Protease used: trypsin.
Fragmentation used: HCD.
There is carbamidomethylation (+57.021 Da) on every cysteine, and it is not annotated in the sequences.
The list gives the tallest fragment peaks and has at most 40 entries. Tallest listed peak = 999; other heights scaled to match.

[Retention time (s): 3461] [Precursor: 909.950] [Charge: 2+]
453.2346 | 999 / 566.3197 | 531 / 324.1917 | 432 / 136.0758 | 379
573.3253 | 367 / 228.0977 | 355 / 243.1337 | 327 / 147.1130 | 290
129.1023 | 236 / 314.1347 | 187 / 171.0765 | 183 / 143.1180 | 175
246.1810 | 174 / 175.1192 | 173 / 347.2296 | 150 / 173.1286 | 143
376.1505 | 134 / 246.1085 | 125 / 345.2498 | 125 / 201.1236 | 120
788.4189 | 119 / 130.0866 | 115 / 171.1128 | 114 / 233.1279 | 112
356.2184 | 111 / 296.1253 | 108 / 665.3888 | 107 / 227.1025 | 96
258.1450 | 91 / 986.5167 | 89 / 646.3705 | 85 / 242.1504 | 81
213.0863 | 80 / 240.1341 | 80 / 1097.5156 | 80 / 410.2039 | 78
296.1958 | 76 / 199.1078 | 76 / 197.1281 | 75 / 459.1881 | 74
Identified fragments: 147.11 -> y1; 347.23 -> y3; 573.33 -> y5; 1097.52 -> y9; 246.11 -> b3; 129.10 -> y1-H2O; 130.09 -> y1-NH3; 171.08 -> b2-H2O; 228.10 -> b3-H2O; 240.13 -> internal-GIS-H2O; 258.15 -> internal-GIS; 296.13 -> internal-PES-H2O; 314.13 -> internal-PES; 459.19 -> internal-EMTP; 136.08 -> immonium Y
Proposed peptide: STGISLYYEMTPESLK
How sure: good, 90%
Modifications: none; Formula: C81H127N17O28S; Theoretical neutral mass: 1817.8757 Da; Share of listed intensity explained: 38%; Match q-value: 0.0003; Order not shown by the fragments: S1-G3, I4-Y7, Y8-T11, P12-E13, S14-L15